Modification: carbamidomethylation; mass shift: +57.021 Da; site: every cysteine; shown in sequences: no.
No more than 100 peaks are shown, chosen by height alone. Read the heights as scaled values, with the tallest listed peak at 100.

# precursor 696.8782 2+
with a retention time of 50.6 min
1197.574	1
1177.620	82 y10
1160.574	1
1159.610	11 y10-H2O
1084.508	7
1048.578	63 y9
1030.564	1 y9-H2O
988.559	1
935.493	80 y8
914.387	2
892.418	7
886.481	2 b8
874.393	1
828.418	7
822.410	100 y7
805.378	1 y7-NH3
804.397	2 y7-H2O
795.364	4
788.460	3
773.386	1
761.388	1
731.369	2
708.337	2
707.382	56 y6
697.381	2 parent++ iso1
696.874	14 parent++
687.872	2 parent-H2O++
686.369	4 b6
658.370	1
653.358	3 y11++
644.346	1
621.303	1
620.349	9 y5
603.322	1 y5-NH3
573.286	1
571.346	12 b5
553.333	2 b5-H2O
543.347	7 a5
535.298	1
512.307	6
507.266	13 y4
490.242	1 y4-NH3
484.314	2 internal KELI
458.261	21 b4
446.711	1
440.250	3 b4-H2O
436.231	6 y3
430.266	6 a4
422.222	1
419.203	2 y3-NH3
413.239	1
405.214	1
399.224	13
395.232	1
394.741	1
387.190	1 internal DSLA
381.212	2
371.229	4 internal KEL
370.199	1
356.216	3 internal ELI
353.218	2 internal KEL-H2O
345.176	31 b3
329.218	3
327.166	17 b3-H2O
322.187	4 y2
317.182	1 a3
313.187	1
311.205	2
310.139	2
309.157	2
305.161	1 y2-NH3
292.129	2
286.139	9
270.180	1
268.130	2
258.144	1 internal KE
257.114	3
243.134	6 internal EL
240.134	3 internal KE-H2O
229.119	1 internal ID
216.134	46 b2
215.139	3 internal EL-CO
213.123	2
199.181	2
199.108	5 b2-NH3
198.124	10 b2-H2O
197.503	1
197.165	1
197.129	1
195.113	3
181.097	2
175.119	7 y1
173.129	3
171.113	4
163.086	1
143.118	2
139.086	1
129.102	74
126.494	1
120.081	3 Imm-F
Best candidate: SKELIDSLANFR 99%
Molecular formula: C61H101N17O20
Monoisotopic mass: 1391.7409 Da
Error: +0.7 ppm
Bond coverage: 11 of 11
Protein match: Uncharacterized protein (SMACR_03336, A0A8S8ZG01)
Residues: 1542-1553
Neutral mass: 1391.742 Da
Probable co-eluting peptide: AVGGHIGTEFDLPSSGIM(+15.99)ER (3+, m/z 697.00): b2 171.11, b6 535.30, y5 621.30, y6 708.34, y7 795.36, y8 892.42, b11 1084.51

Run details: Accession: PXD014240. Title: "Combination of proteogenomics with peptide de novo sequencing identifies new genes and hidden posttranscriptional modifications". The origin of the sample is Sordaria macrospora. Sample conditions: strain: R19027 (wild type); genotype: wild type; genome: PRJNA391581; material: mycelium; time: 7 days; medium: BMM liquid medium; method: trypsin digestion, pH 8. Protease: trypsin.